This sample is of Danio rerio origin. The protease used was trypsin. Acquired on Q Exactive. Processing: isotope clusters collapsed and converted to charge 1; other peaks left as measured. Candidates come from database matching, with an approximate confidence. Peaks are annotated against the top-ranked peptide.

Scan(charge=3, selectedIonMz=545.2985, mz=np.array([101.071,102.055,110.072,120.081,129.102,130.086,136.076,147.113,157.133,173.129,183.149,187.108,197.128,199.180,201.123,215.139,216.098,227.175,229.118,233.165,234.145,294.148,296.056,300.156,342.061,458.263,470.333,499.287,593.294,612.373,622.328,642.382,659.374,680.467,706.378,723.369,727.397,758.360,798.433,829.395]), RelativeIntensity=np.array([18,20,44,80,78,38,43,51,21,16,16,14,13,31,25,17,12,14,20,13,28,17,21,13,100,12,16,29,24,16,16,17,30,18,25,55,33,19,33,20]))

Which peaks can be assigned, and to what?
147.113,y1+ +K
234.145,y2+ +S
622.328,y5+ +M(ox)QL
723.369,y6+ +T
499.287,b4+
612.373,b5+ +I
727.397,b6+ +D
798.433,b7+ +A
129.102,y1-H2O+
130.086,y1-NH3+
458.263,y4-NH3+
659.374,y6-CH4SO+
120.081,b2-H2O++
300.156,int. IDA
101.071,imm. Q
102.055,imm. E

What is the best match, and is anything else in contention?
KQELIDALTM(ox)QLSK [very high]

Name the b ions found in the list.
b4, b5, b6 and b7.

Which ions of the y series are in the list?
y1, y2, y5 and y6.